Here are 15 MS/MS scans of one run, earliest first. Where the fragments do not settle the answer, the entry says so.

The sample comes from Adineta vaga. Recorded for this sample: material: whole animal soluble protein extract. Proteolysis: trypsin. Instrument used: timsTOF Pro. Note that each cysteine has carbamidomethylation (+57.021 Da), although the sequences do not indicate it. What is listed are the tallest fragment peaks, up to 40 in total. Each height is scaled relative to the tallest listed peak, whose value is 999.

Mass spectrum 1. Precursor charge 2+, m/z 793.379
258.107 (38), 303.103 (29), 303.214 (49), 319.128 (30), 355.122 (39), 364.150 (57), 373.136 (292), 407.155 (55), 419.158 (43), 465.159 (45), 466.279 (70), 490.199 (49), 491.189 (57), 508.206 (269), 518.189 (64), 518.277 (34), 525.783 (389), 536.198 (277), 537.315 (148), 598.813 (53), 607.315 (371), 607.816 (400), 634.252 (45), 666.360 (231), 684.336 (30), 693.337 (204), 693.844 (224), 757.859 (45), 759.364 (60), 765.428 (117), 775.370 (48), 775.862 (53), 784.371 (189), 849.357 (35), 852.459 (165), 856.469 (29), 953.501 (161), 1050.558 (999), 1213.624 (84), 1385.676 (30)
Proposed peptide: AEGDYPTSVEAYKR (confidence 0.99)
Theoretical neutral mass: 1584.7420 Da | Bonds covered: 12 of 13 | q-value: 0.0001 | Precursor neutral mass: 1584.743 Da | Residues the ladder does not order: K13-R14
Peak assignments:
258.107 38 b3
303.103 29 unassigned
303.214 49 y2
319.128 30 unassigned
355.122 39 b4-H2O
364.150 57 int EAY
373.136 292 b4
407.155 55 unassigned
419.158 43 unassigned
465.159 45 int EGDY
466.279 70 y3
490.199 49 unassigned
491.189 57 unassigned
508.206 269 a5
518.189 64 b5-H2O
518.277 34 unassigned
525.783 389 y9²⁺
536.198 277 b5
537.315 148 y4
598.813 53 unassigned
607.315 371 y10²⁺
607.816 400 y10²⁺ M+1
634.252 45 unassigned
666.360 231 y5
684.336 30 y12-H2O²⁺
693.337 204 y12²⁺
693.844 224 y12²⁺ M+1
757.859 45 y13²⁺
759.364 60 unassigned
765.428 117 y6
775.370 48 unassigned
775.862 53 unassigned
784.371 189 prec-H2O²⁺
849.357 35 unassigned
852.459 165 y7
856.469 29 unassigned
953.501 161 y8
1050.558 999 y9
1213.624 84 y10
1385.676 30 y12

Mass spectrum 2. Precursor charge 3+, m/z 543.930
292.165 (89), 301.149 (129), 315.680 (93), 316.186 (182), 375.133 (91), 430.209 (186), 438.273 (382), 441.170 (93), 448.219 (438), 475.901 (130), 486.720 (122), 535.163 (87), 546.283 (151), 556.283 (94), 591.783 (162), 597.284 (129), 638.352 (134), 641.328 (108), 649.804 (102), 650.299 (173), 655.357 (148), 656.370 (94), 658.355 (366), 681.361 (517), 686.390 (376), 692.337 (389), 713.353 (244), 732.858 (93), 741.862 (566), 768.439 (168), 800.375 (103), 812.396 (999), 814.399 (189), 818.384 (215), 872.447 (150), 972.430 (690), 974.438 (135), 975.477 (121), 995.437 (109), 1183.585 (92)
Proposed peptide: FGKDPLCMDQYKK (confidence 0.99)
Theoretical neutral mass: 1628.7691 Da | Bonds covered: 7 of 12 | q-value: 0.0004 | Precursor neutral mass: 1628.768 Da | Residues the ladder does not order: K3-D4, P5-L6, D9-Q10, Y11-K13
Peak assignments:
292.165 89 int YK
301.149 129 int GKD
315.680 93 unassigned
316.186 182 unassigned
375.133 91 int MDQ
430.209 186 b4-H2O
438.273 382 y3
441.170 93 unassigned
448.219 438 b4
475.901 130 y11³⁺
486.720 122 y7²⁺
535.163 87 int CMDQ
546.283 151 unassigned
556.283 94 unassigned
591.783 162 y9²⁺
597.284 129 unassigned
638.352 134 unassigned
641.328 108 b6-NH3
649.804 102 unassigned
650.299 173 unassigned
655.357 148 unassigned
656.370 94 unassigned
658.355 366 b6
681.361 517 y5
686.390 376 unassigned
692.337 389 unassigned
713.353 244 y11²⁺
732.858 93 y12-H2O²⁺
741.862 566 y12²⁺
768.439 168 unassigned
800.375 103 b7-H2O
812.396 999 y6
814.399 189 unassigned
818.384 215 b7
872.447 150 unassigned
972.430 690 y7
974.438 135 unassigned
975.477 121 unassigned
995.437 109 unassigned
1183.585 92 unassigned

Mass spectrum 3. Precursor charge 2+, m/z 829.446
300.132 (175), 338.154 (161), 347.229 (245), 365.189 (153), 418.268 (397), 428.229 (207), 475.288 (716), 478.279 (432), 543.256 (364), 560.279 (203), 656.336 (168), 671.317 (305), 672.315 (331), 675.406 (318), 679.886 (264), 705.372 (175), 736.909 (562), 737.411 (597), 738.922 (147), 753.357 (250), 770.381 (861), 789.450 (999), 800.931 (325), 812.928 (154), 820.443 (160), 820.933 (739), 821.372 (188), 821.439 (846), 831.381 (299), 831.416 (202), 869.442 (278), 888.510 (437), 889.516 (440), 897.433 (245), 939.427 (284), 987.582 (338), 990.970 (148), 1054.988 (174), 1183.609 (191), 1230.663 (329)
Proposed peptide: GQNKDQVVNSIGALSK (confidence 0.99)
Theoretical neutral mass: 1656.8795 Da | Bonds covered: 12 of 15 | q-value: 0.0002 | Precursor neutral mass: 1656.877 Da | Residues the ladder does not order: S10-I11, L14-K16
Peak assignments:
300.132 175 b3
338.154 161 unassigned
347.229 245 y3
365.189 153 unassigned
418.268 397 y4
428.229 207 b4
475.288 716 y5
478.279 432 unassigned
543.256 364 b5
560.279 203 unassigned
656.336 168 b13²⁺
671.317 305 b6
672.315 331 unassigned
675.406 318 y7
679.886 264 y13²⁺
705.372 175 unassigned
736.909 562 y14²⁺
737.411 597 y14²⁺ M+1
738.922 147 unassigned
753.357 250 b7-NH3
770.381 861 b7
789.450 999 y8
800.931 325 y15²⁺
812.928 154 unassigned
820.443 160 prec-H2O²⁺
820.933 739 prec-NH3²⁺
821.372 188 unassigned
821.439 846 prec-NH3²⁺ M+1
831.381 299 unassigned
831.416 202 unassigned
869.442 278 b8
888.510 437 y9
889.516 440 y9 M+1
897.433 245 unassigned
939.427 284 unassigned
987.582 338 y10
990.970 148 unassigned
1054.988 174 unassigned
1183.609 191 b11
1230.663 329 y12

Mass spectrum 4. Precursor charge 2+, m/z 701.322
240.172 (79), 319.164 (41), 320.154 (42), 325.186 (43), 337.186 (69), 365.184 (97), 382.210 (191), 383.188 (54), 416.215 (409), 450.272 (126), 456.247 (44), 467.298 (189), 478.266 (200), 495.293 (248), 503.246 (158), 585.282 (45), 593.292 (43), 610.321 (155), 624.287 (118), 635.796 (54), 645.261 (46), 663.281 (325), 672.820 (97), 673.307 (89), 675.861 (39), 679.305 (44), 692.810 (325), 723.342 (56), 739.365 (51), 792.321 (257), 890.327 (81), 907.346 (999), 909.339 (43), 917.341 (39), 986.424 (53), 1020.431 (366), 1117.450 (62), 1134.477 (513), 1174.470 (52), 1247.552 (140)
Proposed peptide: GPINIDECSPDGK (confidence 0.99)
Theoretical neutral mass: 1400.6242 Da | Bonds covered: 10 of 12 | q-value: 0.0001 | Precursor neutral mass: 1400.629 Da | Residues the ladder does not order: D11-K13
Peak assignments:
240.172 79 a3
319.164 41 y3
320.154 42 unassigned
325.186 43 int PIN
337.186 69 unassigned
365.184 97 b4-NH3
382.210 191 b4
383.188 54 unassigned
416.215 409 y4
450.272 126 unassigned
456.247 44 int INID
467.298 189 a5
478.266 200 b5-NH3
495.293 248 b5
503.246 158 y5
585.282 45 unassigned
593.292 43 b6-NH3
610.321 155 b6
624.287 118 y11²⁺
635.796 54 unassigned
645.261 46 y6-H2O
663.281 325 y6
672.820 97 y12²⁺
673.307 89 unassigned
675.861 39 unassigned
679.305 44 unassigned
692.810 325 prec-NH3²⁺
723.342 56 unassigned
739.365 51 b7
792.321 257 y7
890.327 81 y8-NH3
907.346 999 y8
909.339 43 unassigned
917.341 39 unassigned
986.424 53 b9
1020.431 366 y9
1117.450 62 y10-NH3
1134.477 513 y10
1174.470 52 unassigned
1247.552 140 y11

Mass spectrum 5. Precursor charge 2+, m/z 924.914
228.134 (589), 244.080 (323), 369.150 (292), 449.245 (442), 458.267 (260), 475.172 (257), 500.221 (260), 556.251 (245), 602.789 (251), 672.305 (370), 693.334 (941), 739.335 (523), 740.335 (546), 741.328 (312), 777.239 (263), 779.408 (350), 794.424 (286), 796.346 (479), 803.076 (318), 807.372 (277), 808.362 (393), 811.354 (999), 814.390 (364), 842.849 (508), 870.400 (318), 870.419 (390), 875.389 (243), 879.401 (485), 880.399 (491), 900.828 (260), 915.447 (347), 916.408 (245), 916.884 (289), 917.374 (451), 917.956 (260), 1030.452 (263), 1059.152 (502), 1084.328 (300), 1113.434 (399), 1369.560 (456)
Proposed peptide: VQYGTGCSASVGYGTGER (confidence 0.60)
Precursor neutral mass: 1847.813 Da
Peak assignments:
228.134 589 b2
244.080 323 unassigned
369.150 292 unassigned
449.245 442 unassigned
458.267 260 unassigned
475.172 257 unassigned
500.221 260 unassigned
556.251 245 unassigned
602.789 251 unassigned
672.305 370 unassigned
693.334 941 unassigned
739.335 523 y7
740.335 546 unassigned
741.328 312 unassigned
777.239 263 unassigned
779.408 350 unassigned
794.424 286 unassigned
796.346 479 unassigned
803.076 318 unassigned
807.372 277 unassigned
808.362 393 unassigned
811.354 999 y16²⁺
814.390 364 unassigned
842.849 508 unassigned
870.400 318 unassigned
870.419 390 unassigned
875.389 243 y17²⁺
879.401 485 unassigned
880.399 491 unassigned
900.828 260 unassigned
915.447 347 unassigned
916.408 245 prec-NH3²⁺
916.884 289 unassigned
917.374 451 unassigned
917.956 260 unassigned
1030.452 263 unassigned
1059.152 502 unassigned
1084.328 300 unassigned
1113.434 399 unassigned
1369.560 456 b14-H2O

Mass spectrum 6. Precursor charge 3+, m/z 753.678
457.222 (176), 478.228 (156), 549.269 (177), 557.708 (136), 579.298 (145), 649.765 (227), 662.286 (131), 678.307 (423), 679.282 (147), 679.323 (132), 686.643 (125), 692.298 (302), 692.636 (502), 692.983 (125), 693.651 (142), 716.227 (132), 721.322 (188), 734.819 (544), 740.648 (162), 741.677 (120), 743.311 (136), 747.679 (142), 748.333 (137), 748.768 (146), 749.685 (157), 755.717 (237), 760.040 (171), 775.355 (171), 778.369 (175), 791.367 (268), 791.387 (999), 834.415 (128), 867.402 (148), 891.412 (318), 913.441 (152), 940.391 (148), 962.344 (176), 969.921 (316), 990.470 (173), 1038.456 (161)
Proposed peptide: AIHEQMDDDKDGLIEASESR (confidence 0.90)
Theoretical neutral mass: 2258.0121 Da | Bonds covered: 8 of 19 | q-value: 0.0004 | Precursor neutral mass: 2258.012 Da | Residues the ladder does not order: A1-Q5, D9-D11, G12-L13, S17-R20
Peak assignments:
457.222 176 unassigned
478.228 156 y4
549.269 177 y5
557.708 136 unassigned
579.298 145 b5
649.765 227 b11²⁺
662.286 131 unassigned
678.307 423 y6
679.282 147 unassigned
679.323 132 unassigned
686.643 125 unassigned
692.298 302 unassigned
692.636 502 unassigned
692.983 125 unassigned
693.651 142 unassigned
716.227 132 unassigned
721.322 188 unassigned
734.819 544 b13²⁺
740.648 162 unassigned
741.677 120 unassigned
743.311 136 unassigned
747.679 142 prec-H2O³⁺
748.333 137 unassigned
748.768 146 unassigned
749.685 157 unassigned
755.717 237 unassigned
760.040 171 unassigned
775.355 171 y14²⁺
778.369 175 unassigned
791.367 268 b14²⁺
791.387 999 y7
834.415 128 unassigned
867.402 148 unassigned
891.412 318 b16²⁺
913.441 152 unassigned
940.391 148 b8
962.344 176 unassigned
969.921 316 unassigned
990.470 173 unassigned
1038.456 161 unassigned

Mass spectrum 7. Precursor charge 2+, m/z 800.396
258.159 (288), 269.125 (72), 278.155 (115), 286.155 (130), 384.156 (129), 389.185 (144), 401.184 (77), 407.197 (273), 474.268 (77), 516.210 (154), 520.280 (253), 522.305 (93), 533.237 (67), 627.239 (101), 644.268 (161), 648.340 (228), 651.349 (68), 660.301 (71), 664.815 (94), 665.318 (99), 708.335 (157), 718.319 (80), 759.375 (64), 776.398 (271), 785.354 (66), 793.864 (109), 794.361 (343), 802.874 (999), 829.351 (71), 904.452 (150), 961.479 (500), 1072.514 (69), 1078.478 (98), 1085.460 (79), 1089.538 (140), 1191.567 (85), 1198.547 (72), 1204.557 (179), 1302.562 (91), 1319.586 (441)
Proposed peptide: AISHLECISDEGIR (confidence 0.90)
Theoretical neutral mass: 1598.7723 Da | Bonds covered: 6 of 13 | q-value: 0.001 | Precursor neutral mass: 1598.777 Da | Residues the ladder does not order: A1-I2, C7-D10, E11-R14
Peak assignments:
258.159 288 unassigned
269.125 72 unassigned
278.155 115 unassigned
286.155 130 unassigned
384.156 129 unassigned
389.185 144 unassigned
401.184 77 unassigned
407.197 273 unassigned
474.268 77 y4
516.210 154 unassigned
520.280 253 unassigned
522.305 93 b5
533.237 67 unassigned
627.239 101 unassigned
644.268 161 unassigned
648.340 228 unassigned
651.349 68 b6
660.301 71 unassigned
664.815 94 y11²⁺
665.318 99 y11²⁺ M+1
708.335 157 y12²⁺
718.319 80 unassigned
759.375 64 unassigned
776.398 271 unassigned
785.354 66 unassigned
793.864 109 unassigned
794.361 343 unassigned
802.874 999 unassigned
829.351 71 unassigned
904.452 150 unassigned
961.479 500 unassigned
1072.514 69 unassigned
1078.478 98 y9
1085.460 79 unassigned
1089.538 140 unassigned
1191.567 85 y10
1198.547 72 unassigned
1204.557 179 unassigned
1302.562 91 unassigned
1319.586 441 unassigned

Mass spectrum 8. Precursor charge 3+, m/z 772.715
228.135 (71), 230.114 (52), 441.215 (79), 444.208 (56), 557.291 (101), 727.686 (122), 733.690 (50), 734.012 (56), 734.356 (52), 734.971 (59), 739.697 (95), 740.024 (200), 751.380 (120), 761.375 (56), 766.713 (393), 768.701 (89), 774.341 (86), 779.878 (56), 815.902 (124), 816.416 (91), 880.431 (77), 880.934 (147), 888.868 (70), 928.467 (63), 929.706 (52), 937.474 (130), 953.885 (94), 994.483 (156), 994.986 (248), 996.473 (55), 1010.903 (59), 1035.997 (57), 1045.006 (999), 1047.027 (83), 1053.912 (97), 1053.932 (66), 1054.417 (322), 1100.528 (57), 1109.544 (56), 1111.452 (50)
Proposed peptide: VQTDLEESAERADIAENQLGK (confidence 0.90)
Theoretical neutral mass: 2315.1241 Da | Bonds covered: 7 of 20 | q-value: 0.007 | Precursor neutral mass: 2315.123 Da | Residues the ladder does not order: S8-K21
Peak assignments:
228.135 71 b2
230.114 52 int QT
441.215 79 unassigned
444.208 56 b4
557.291 101 b5
727.686 122 unassigned
733.690 50 unassigned
734.012 56 unassigned
734.356 52 unassigned
734.971 59 unassigned
739.697 95 y20³⁺
740.024 200 unassigned
751.380 120 y14²⁺
761.375 56 unassigned
766.713 393 prec-H2O³⁺
768.701 89 unassigned
774.341 86 unassigned
779.878 56 unassigned
815.902 124 y15²⁺
816.416 91 unassigned
880.431 77 y16²⁺
880.934 147 y16²⁺ M+1
888.868 70 unassigned
928.467 63 y17-NH3²⁺
929.706 52 unassigned
937.474 130 unassigned
953.885 94 unassigned
994.483 156 y18²⁺
994.986 248 y18²⁺ M+1
996.473 55 unassigned
1010.903 59 unassigned
1035.997 57 y19-H2O²⁺
1045.006 999 y19²⁺
1047.027 83 unassigned
1053.912 97 unassigned
1053.932 66 unassigned
1054.417 322 unassigned
1100.528 57 y20-NH3²⁺
1109.544 56 unassigned
1111.452 50 unassigned

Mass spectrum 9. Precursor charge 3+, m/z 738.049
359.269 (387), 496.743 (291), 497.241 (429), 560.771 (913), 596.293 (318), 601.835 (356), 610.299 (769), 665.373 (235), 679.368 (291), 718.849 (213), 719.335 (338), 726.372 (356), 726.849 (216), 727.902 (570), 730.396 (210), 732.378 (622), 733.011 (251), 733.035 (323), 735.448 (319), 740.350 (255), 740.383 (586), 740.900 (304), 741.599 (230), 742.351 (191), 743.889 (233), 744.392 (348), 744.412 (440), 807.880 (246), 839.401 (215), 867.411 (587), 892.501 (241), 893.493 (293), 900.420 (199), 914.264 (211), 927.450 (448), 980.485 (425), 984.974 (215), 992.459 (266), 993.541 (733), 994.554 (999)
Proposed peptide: RGHVFEEHQVTGTPMFIVK (confidence 0.90)
Theoretical neutral mass: 2211.1259 Da | Bonds covered: 7 of 18 | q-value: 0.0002 | Precursor neutral mass: 2211.125 Da | Residues the ladder does not order: R1-E6, G12-F16, I17-K19
Peak assignments:
359.269 387 y3
496.743 291 b8²⁺
497.241 429 unassigned
560.771 913 b9²⁺
596.293 318 unassigned
601.835 356 y11-H2O²⁺
610.299 769 b10²⁺
665.373 235 unassigned
679.368 291 y12²⁺
718.849 213 unassigned
719.335 338 unassigned
726.372 356 b6
726.849 216 unassigned
727.902 570 unassigned
730.396 210 unassigned
732.378 622 prec-NH3³⁺
733.011 251 unassigned
733.035 323 unassigned
735.448 319 unassigned
740.350 255 unassigned
740.383 586 unassigned
740.900 304 unassigned
741.599 230 unassigned
742.351 191 unassigned
743.889 233 y13²⁺
744.392 348 y13²⁺ M+1
744.412 440 unassigned
807.880 246 unassigned
839.401 215 unassigned
867.411 587 unassigned
892.501 241 y8
893.493 293 unassigned
900.420 199 unassigned
914.264 211 unassigned
927.450 448 b16²⁺
980.485 425 unassigned
984.974 215 unassigned
992.459 266 b8
993.541 733 y9
994.554 999 unassigned

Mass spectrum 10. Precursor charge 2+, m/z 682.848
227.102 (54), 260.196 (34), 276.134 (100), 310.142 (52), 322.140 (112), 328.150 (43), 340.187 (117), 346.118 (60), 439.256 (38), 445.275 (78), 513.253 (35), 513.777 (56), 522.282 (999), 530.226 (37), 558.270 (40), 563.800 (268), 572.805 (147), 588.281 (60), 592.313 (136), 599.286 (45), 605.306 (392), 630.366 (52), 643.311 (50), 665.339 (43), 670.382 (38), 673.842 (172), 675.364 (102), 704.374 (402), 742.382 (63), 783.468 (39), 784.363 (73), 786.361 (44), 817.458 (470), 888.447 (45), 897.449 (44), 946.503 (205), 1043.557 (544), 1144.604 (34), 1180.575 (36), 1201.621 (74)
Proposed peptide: YGTPELVCNALK (confidence 0.99)
Theoretical neutral mass: 1363.6806 Da | Bonds covered: 9 of 11 | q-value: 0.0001 | Precursor neutral mass: 1363.681 Da | Residues the ladder does not order: N9-A10, L11-K12
Peak assignments:
227.102 54 int PE
260.196 34 y2
276.134 100 unassigned
310.142 52 int TPE-H2O
322.140 112 b3
328.150 43 int TPE
340.187 117 int PEL
346.118 60 int CNA
439.256 38 int PELV
445.275 78 y4
513.253 35 unassigned
513.777 56 unassigned
522.282 999 y9²⁺
530.226 37 b5-H2O
558.270 40 unassigned
563.800 268 y10-H2O²⁺
572.805 147 y10²⁺
588.281 60 y5-NH3
592.313 136 y11-H2O²⁺
599.286 45 int PELVC
605.306 392 y5
630.366 52 unassigned
643.311 50 b6-H2O
665.339 43 unassigned
670.382 38 unassigned
673.842 172 prec-H2O²⁺
675.364 102 unassigned
704.374 402 y6
742.382 63 b7-H2O
783.468 39 unassigned
784.363 73 unassigned
786.361 44 unassigned
817.458 470 y7
888.447 45 unassigned
897.449 44 unassigned
946.503 205 y8
1043.557 544 y9
1144.604 34 y10
1180.575 36 unassigned
1201.621 74 y11

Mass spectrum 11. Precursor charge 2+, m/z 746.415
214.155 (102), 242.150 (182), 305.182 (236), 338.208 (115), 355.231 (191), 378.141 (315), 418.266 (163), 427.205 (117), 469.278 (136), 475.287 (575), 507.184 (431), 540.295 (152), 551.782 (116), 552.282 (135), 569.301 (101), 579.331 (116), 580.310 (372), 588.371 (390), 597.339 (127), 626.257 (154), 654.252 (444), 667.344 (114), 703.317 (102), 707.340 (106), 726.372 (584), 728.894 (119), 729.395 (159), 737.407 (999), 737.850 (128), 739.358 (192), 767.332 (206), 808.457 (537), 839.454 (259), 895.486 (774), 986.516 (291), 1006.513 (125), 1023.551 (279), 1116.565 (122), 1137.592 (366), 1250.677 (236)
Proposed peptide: QLLNQSGYIGLTGK (confidence 0.99)
Theoretical neutral mass: 1490.8093 Da | Bonds covered: 9 of 13 | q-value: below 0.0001 | Precursor neutral mass: 1490.815 Da | Residues the ladder does not order: Q1-L2, G7-Y8, T12-K14
Peak assignments:
214.155 102 a2
242.150 182 b2
305.182 236 y3
338.208 115 b3-NH3
355.231 191 b3
378.141 315 unassigned
418.266 163 y4
427.205 117 unassigned
469.278 136 b4
475.287 575 y5
507.184 431 unassigned
540.295 152 unassigned
551.782 116 unassigned
552.282 135 unassigned
569.301 101 y11²⁺
579.331 116 b5-H2O
580.310 372 b5-NH3
588.371 390 y6
597.339 127 b5
626.257 154 unassigned
654.252 444 unassigned
667.344 114 b6-NH3
703.317 102 unassigned
707.340 106 unassigned
726.372 584 unassigned
728.894 119 unassigned
729.395 159 unassigned
737.407 999 prec-H2O²⁺
737.850 128 unassigned
739.358 192 unassigned
767.332 206 unassigned
808.457 537 y8
839.454 259 unassigned
895.486 774 y9
986.516 291 unassigned
1006.513 125 y10-NH3
1023.551 279 y10
1116.565 122 unassigned
1137.592 366 y11
1250.677 236 y12

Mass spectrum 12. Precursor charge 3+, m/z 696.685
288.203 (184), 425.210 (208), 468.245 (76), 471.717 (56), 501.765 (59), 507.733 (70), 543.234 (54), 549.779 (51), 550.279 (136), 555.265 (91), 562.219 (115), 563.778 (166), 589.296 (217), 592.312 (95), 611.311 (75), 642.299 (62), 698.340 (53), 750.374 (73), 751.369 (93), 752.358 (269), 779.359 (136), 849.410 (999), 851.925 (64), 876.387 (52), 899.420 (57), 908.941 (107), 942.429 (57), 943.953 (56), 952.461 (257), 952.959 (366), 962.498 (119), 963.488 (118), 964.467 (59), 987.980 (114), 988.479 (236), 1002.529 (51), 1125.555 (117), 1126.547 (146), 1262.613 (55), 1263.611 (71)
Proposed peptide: IASNGFHVHYLPYADDIR (confidence 0.80); alternatively LASNGFHVHYLPYADDIR (confidence 0.20)
These differ only by I and L, which have the same mass.
Precursor neutral mass: 2087.033 Da
Peak assignments (first sequence):
288.203 184 y2
425.210 208 y7²⁺
468.245 76 unassigned
471.717 56 unassigned
501.765 59 unassigned
507.733 70 unassigned
543.234 54 unassigned
549.779 51 unassigned
550.279 136 unassigned
555.265 91 b10-NH3²⁺
562.219 115 int PYADD
563.778 166 b10²⁺
589.296 217 y5
592.312 95 unassigned
611.311 75 b11-H2O²⁺
642.299 62 unassigned
698.340 53 unassigned
750.374 73 b13²⁺
751.369 93 unassigned
752.358 269 y6
779.359 136 unassigned
849.410 999 y7
851.925 64 y14²⁺
876.387 52 unassigned
899.420 57 unassigned
908.941 107 y15²⁺
942.429 57 unassigned
943.953 56 y16-NH3²⁺
952.461 257 y16²⁺
952.959 366 y16²⁺ M+1
962.498 119 y8
963.488 118 b9
964.467 59 unassigned
987.980 114 y17²⁺
988.479 236 y17²⁺ M+1
1002.529 51 unassigned
1125.555 117 y9
1126.547 146 b10
1262.613 55 y10
1263.611 71 y10 M+1

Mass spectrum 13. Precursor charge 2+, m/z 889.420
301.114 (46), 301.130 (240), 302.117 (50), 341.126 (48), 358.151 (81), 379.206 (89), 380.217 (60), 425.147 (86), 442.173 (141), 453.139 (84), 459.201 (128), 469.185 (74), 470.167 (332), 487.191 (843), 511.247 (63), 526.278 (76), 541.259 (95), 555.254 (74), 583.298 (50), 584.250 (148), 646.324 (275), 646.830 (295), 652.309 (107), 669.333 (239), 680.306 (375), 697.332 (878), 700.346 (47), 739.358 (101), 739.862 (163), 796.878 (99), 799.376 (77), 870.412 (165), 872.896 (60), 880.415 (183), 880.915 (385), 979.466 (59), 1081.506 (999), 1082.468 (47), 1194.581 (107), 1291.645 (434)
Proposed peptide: WNGEPIPNAESGFFGR (confidence 0.99)
Theoretical neutral mass: 1776.8220 Da | Bonds covered: 10 of 15 | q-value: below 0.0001 | Precursor neutral mass: 1776.825 Da | Residues the ladder does not order: W1-N2, P7-N8, E10-S11, F14-R16
Peak assignments:
301.114 46 int NGE
301.130 240 b2
302.117 50 unassigned
341.126 48 b3-NH3
358.151 81 b3
379.206 89 y3
380.217 60 unassigned
425.147 86 unassigned
442.173 141 unassigned
453.139 84 unassigned
459.201 128 a4
469.185 74 b4-H2O
470.167 332 b4-NH3
487.191 843 b4
511.247 63 unassigned
526.278 76 y4
541.259 95 y10²⁺
555.254 74 unassigned
583.298 50 y5
584.250 148 b5
646.324 275 y12²⁺
646.830 295 y12²⁺ M+1
652.309 107 unassigned
669.333 239 a6
680.306 375 b6-NH3
697.332 878 b6
700.346 47 unassigned
739.358 101 y14²⁺
739.862 163 y14²⁺ M+1
796.878 99 unassigned
799.376 77 y7
870.412 165 y8
872.896 60 unassigned
880.415 183 prec-H2O²⁺
880.915 385 prec-NH3²⁺
979.466 59 b9
1081.506 999 y10
1082.468 47 unassigned
1194.581 107 y11
1291.645 434 y12

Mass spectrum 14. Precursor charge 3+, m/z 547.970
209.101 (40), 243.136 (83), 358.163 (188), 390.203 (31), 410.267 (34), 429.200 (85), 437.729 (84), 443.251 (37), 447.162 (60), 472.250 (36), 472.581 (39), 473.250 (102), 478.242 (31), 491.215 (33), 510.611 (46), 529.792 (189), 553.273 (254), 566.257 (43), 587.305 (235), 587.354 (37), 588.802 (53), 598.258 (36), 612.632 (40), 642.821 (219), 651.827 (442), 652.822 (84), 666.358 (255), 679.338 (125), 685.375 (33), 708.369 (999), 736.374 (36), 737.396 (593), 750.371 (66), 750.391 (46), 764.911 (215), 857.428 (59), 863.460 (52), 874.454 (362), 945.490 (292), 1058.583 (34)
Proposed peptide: LLIEDIAHALYQSR (confidence 0.99)
Theoretical neutral mass: 1640.8886 Da | Bonds covered: 10 of 13 | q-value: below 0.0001 | Precursor neutral mass: 1640.888 Da | Residues the ladder does not order: Y11-R14
Peak assignments:
209.101 40 unassigned
243.136 83 int IE
358.163 188 int IED
390.203 31 unassigned
410.267 34 unassigned
429.200 85 int EDIA
437.729 84 y7²⁺
443.251 37 unassigned
447.162 60 unassigned
472.250 36 unassigned
472.581 39 y12³⁺
473.250 102 y8²⁺
478.242 31 unassigned
491.215 33 unassigned
510.611 46 unassigned
529.792 189 y9²⁺
553.273 254 y4
566.257 43 unassigned
587.305 235 y10²⁺
587.354 37 unassigned
588.802 53 unassigned
598.258 36 unassigned
612.632 40 unassigned
642.821 219 y11-H2O²⁺
651.827 442 y11²⁺
652.822 84 unassigned
666.358 255 y5
679.338 125 unassigned
685.375 33 unassigned
708.369 999 y12²⁺
736.374 36 unassigned
737.396 593 y6
750.371 66 unassigned
750.391 46 unassigned
764.911 215 y13²⁺
857.428 59 y7-NH3
863.460 52 unassigned
874.454 362 y7
945.490 292 y8
1058.583 34 y9

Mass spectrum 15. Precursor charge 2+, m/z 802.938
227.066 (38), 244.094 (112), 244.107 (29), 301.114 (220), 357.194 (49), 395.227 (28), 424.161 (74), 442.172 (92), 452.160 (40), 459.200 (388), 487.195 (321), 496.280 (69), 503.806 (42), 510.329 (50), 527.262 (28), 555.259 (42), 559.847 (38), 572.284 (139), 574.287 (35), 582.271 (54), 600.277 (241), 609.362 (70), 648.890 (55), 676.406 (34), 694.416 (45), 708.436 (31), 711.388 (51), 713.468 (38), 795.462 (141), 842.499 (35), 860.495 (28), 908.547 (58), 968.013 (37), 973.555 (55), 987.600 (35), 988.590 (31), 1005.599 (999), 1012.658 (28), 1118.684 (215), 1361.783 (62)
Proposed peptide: DQGWIPLSVLTTFK (confidence 0.99)
Theoretical neutral mass: 1603.8610 Da | Bonds covered: 10 of 13 | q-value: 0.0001 | Precursor neutral mass: 1603.861 Da | Residues the ladder does not order: D1-Q2, T12-K14
Peak assignments:
227.066 38 b2-NH3
244.094 112 b2
244.107 29 int GW
301.114 220 b3
357.194 49 int GWI
395.227 28 y3
424.161 74 unassigned
442.172 92 unassigned
452.160 40 unassigned
459.200 388 a4
487.195 321 b4
496.280 69 y4
503.806 42 unassigned
510.329 50 int PLSVL
527.262 28 unassigned
555.259 42 unassigned
559.847 38 y10²⁺
572.284 139 a5
574.287 35 unassigned
582.271 54 b5-H2O
600.277 241 b5
609.362 70 y5
648.890 55 unassigned
676.406 34 unassigned
694.416 45 unassigned
708.436 31 y6
711.388 51 unassigned
713.468 38 unassigned
795.462 141 y7
842.499 35 unassigned
860.495 28 unassigned
908.547 58 y8
968.013 37 unassigned
973.555 55 unassigned
987.600 35 y9-H2O
988.590 31 unassigned
1005.599 999 y9
1012.658 28 unassigned
1118.684 215 y10
1361.783 62 y12